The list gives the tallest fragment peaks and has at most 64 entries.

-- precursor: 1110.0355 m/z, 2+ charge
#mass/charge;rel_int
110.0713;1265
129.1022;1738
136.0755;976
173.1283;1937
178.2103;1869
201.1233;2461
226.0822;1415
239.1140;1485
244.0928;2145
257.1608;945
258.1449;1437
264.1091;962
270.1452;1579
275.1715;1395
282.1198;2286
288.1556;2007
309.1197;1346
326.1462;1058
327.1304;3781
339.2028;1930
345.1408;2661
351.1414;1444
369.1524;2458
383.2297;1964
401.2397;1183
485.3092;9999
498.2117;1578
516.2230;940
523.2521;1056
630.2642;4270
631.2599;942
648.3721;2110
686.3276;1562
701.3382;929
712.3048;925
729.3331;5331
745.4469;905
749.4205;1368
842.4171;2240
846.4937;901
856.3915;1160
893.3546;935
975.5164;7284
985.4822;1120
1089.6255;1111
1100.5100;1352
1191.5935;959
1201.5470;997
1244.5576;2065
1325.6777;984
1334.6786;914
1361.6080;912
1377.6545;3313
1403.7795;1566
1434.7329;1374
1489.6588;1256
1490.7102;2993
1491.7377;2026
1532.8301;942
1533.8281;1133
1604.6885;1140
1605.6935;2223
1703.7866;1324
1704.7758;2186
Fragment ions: 275.17 [y2+ +QK] | 485.31 [y4+ +PL] | 648.37 [y5+ +Y] | 749.42 [y6+ +T] | 975.52 [y8+ +PE] | 1191.59 [y10+ +TD] | 1377.65 [y12+ +GE] | 1244.56 [b11+] | 129.10 [y1-H2O+] | 257.16 [y2-H2O+] | 258.14 [y2-NH3+] | 339.20 [int PLQ] | 110.07 [H immonium] | 136.08 [Y immonium]
Suggested sequence: (ac)-THSFN(deam)VIGETDPETYPLQK (strong)
Chemical formula: C99H147N23O35
Theoretical neutral mass: 2218.0430 Da
Precursor mass error: +6.1 ppm
Share of listed intensity explained: 31%
Order not fixed by the main ion series: T1-I7, G8-E9, T10-D11, P12-E13, P16-L17, Q18-K19

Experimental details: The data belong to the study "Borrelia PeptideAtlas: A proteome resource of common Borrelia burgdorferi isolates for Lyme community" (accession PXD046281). The sample originates from Borreliella burgdorferi. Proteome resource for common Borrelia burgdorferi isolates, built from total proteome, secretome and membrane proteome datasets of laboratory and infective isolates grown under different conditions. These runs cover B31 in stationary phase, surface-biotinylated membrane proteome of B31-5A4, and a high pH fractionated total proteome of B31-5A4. Experimental condition: run type: fraction series; strain: B31-5A4; extract: total proteome, high pH reversed-phase fractionation; fraction: fraction 13.